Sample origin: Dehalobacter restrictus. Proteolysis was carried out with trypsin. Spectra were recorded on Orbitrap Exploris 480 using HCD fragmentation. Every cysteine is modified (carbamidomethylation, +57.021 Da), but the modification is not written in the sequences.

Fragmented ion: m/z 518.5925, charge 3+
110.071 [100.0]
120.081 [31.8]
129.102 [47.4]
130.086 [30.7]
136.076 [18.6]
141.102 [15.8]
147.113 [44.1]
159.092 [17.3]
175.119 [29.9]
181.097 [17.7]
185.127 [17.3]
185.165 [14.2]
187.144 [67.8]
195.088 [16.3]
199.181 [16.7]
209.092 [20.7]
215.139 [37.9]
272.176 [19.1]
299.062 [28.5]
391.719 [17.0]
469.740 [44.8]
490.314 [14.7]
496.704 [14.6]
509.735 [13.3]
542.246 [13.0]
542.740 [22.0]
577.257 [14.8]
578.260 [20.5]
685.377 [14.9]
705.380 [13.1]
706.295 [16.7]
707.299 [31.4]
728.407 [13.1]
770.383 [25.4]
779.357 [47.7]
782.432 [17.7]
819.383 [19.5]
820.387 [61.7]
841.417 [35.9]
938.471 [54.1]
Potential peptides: {"EPIIQGHPNEYEK": "tentative"}
Observed mass: 1552.756 Da
Peak annotations: y1 at 147.113 | y6 at 779.357 | y1-18 at 129.102 | y1-17 at 130.086 | y9-18^2 at 542.246 | y9-17^2 at 542.740 | b2-18 at 209.092 | imm(H) at 110.071 | imm(Y) at 136.076